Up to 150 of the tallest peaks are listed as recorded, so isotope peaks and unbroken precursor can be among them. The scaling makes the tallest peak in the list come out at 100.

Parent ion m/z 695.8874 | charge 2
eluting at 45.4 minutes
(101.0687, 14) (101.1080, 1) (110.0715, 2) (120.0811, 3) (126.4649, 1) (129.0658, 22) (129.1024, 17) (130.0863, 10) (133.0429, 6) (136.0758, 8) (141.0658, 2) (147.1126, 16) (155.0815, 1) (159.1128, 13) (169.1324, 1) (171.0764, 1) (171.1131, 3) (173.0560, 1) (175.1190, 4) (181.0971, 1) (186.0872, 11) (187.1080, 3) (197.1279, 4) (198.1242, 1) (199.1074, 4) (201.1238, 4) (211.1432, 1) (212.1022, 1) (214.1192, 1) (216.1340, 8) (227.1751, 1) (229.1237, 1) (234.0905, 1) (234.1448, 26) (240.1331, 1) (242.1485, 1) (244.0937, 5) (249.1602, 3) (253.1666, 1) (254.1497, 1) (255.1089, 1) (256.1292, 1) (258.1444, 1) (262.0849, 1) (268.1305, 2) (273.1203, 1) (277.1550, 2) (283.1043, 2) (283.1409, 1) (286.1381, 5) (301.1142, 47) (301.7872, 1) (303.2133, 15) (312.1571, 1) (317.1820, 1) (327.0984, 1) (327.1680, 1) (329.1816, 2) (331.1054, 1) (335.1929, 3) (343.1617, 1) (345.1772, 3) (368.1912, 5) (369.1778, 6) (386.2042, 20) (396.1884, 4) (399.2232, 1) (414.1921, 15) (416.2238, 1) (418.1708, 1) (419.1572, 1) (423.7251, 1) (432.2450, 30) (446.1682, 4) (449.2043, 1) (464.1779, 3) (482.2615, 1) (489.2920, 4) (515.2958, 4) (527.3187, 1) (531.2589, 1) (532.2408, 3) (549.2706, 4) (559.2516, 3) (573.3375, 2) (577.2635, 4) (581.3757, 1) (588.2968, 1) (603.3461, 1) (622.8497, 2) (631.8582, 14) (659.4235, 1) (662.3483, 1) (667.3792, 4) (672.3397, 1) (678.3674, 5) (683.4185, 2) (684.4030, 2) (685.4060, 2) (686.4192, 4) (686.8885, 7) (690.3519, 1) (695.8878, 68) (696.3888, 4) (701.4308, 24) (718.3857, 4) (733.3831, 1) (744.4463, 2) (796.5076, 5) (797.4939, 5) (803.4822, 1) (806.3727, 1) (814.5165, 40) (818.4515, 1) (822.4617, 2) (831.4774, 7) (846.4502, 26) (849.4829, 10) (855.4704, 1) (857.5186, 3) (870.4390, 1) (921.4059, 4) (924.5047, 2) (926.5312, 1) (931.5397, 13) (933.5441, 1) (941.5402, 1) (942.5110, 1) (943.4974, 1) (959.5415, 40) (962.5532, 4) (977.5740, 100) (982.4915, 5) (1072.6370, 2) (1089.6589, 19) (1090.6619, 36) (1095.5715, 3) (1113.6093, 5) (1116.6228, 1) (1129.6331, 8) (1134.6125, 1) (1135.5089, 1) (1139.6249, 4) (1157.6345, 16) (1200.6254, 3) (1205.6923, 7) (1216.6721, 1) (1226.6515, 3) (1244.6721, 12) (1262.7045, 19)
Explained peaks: 101.1080 immonium K | 129.0658 b2 | 129.1024 y1-H2O | 130.0863 y1-NH3 | 136.0758 immonium Y | 147.1126 y1 | 171.1131 internal PT-CO | 173.0560 internal GD | 181.0971 internal PT-H2O | 186.0872 b3 | 199.1074 internal PT | 211.1432 internal LP | 216.1340 y2-H2O | 234.1448 y2 | 244.0937 internal AGD | 249.1602 internal IY-CO | 273.1203 a4 | 277.1550 internal IY | 283.1043 b4-H2O | 286.1381 internal GDI | 301.1142 b4 | 317.1820 y3-H2O | 335.1929 y3 | 386.2042 a5 | 396.1884 b5-H2O | 399.2232 internal LPTS | 414.1921 b5 | 423.7251 b8^2 | 432.2450 y4 | 449.2043 internal GDIY | 489.2920 y8^2 | 527.3187 y5-H2O | 549.2706 a6 | 559.2516 b6-H2O | 577.2635 b6 | 603.3461 y10^2 | 622.8497 y11-H2O^2 | 631.8582 y11^2 | 662.3483 a7 | 667.3792 y12^2 | 672.3397 b7-H2O | 683.4185 y6-H2O | 684.4030 y6-NH3 | 685.4060 y6-NH3 M+1 | 686.8885 p-H2O^2 | 690.3519 b7 | 695.8878 p^2 | 696.3888 p^2 M+1 | 701.4308 y6 | 796.5076 y7-H2O | 797.4939 y7-NH3 | 814.5165 y7 | 818.4515 a8 | 846.4502 b8 | 931.5397 a9 | 942.5110 b9-NH3 | 959.5415 b9 | 977.5740 y8 | 1072.6370 y9-H2O | 1090.6619 y9 | 1129.6331 a11 | 1139.6249 b11-H2O | 1157.6345 b11 | 1205.6923 y10 | 1216.6721 a12 | 1226.6515 b12-H2O | 1244.6721 b12 | 1262.7045 y11
Best candidate: GAGDIYLRLPTSK
Posterior probability: 99%
Calculated mass: 1389.7616 Da; Bonds covered: 12 of 12; Protein: 3'(2'),5'-bisphosphate nucleotidase (SMACR_00652, A0A8S8ZY43); Location: 353-365; Taxon: Sordaria macrospora; Observed mass: 1389.760 Da; Order taken from the database: none
Likely co-fragmented peptide: SVC[Carbamidomethyl]TSLNEVIC[Carbamidomethyl]HGIPDKR, charge 3, m/z 695.68; its peaks: 175.1190 y1 | 187.1080 b2 | 303.2133 y2 | 515.2958 y4 | 822.4617 y7 | 982.4915 y8 | 1095.5715 y9

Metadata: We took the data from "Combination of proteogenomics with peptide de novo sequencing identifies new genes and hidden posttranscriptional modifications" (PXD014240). The sample was sourced from Sordaria macrospora. Mycelium ground in liquid nitrogen, buffer extraction, ethanol precipitation, trypsin or GluC digestion; fractionated peptides on Ultimate 3000 nanoLC with Q Exactive HF, or unfractionated on Orbitrap Fusion Lumos for label-free quantification and PRM; PEAKS searches. The sample: strain: R19027 (wild type); genotype: wild type; genome: PRJNA391581; material: mycelium; time: 7 days; medium: BMM liquid medium; method: trypsin digestion, pH 8. Proteins were cut into peptides with trypsin.